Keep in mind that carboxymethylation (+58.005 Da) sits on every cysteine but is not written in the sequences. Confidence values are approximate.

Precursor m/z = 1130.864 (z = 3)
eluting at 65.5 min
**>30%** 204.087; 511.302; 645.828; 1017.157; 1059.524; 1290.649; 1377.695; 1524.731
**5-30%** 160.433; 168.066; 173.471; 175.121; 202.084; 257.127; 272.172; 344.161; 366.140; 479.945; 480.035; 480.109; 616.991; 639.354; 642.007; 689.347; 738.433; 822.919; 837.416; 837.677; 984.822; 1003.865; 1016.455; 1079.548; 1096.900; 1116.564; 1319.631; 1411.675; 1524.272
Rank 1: AANSPEGQNYSSELHVSLESPGGPEDVQPAAPR
Match probability: 90%
Modified residues: none
Calculated monoisotopic mass: 3389.5760 Da
Explained intensity: 44%
Bond coverage: 11 of 32
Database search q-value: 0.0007
Identified fragments: y(1) (175.121), b(3) (257.127), y(2) (272.172), b(4) (344.161), y(5) (511.302), y(6) (639.354), y(13)^2 (645.828), y(14)^2 (689.347), y(7) (738.433), y(10) (1079.548), y(13) (1290.649), y(14) (1377.695), b(30)^2 (1524.731)

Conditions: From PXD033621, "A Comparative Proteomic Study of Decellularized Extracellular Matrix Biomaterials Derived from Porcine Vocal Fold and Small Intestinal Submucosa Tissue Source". The sample was sourced from Sus scrofa. Experimental condition: material: vocal fold; treatment: decellularized. Digestion enzyme: trypsin. Data were collected on Orbitrap Fusion.